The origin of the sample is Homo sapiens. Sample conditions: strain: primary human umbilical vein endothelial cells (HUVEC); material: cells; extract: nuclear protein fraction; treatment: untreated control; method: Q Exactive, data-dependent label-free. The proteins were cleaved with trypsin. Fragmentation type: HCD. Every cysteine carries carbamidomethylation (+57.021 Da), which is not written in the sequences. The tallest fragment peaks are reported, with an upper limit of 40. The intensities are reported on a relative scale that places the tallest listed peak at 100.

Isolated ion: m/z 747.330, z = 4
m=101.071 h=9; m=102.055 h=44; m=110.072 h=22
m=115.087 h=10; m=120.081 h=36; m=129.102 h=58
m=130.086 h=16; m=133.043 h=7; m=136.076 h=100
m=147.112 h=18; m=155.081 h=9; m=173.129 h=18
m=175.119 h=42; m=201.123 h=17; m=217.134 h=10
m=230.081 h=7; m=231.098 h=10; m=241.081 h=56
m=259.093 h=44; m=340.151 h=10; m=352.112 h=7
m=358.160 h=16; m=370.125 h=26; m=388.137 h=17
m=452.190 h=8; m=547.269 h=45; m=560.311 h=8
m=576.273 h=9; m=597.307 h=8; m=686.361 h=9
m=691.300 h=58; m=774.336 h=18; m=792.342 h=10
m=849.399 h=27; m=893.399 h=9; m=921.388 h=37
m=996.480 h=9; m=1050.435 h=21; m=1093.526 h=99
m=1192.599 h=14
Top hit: RSSTSGDTEEEEEEEVVPFSSDEQKR
Confidence: strong
Other candidates: none in contention
PTMs: none
Calculated mass: 2985.2959 Da
Bonds covered: 11 of 25
Protein: Zinc finger protein 185 (ZNF185, O15231)
Protein positions: 151-176
Organism: Homo sapiens
Neutral mass: 2985.291 Da
Order not shown by the fragments: R1-G6, E11-V16, S20-D22, E23-K25
Annotation:
m=101.071 h=9 <imm Q>; m=102.055 h=44 <imm E>; m=110.072 h=22 <none>
m=115.087 h=10 <none>; m=120.081 h=36 <imm F>; m=129.102 h=58 <none>
m=130.086 h=16 <none>; m=133.043 h=7 <none>; m=136.076 h=100 <none>
m=147.112 h=18 <none>; m=155.081 h=9 <none>; m=173.129 h=18 <none>
m=175.119 h=42 <y1>; m=201.123 h=17 <none>; m=217.134 h=10 <none>
m=230.081 h=7 <none>; m=231.098 h=10 <int TE>; m=241.081 h=56 <int EE-H2O>
m=259.093 h=44 <int EE>; m=340.151 h=10 <int EEV-H2O>; m=352.112 h=7 <none>
m=358.160 h=16 <int EEV>; m=370.125 h=26 <int EEE-H2O>; m=388.137 h=17 <int EEE>
m=452.190 h=8 <b9-H2O 2+>; m=547.269 h=45 <y9 2+>; m=560.311 h=8 <y4>
m=576.273 h=9 <b6>; m=597.307 h=8 <none>; m=686.361 h=9 <none>
m=691.300 h=58 <b7>; m=774.336 h=18 <b8-H2O>; m=792.342 h=10 <b8>
m=849.399 h=27 <y7>; m=893.399 h=9 <a9>; m=921.388 h=37 <b9>
m=996.480 h=9 <y8>; m=1050.435 h=21 <b10>; m=1093.526 h=99 <y9>
m=1192.599 h=14 <y10>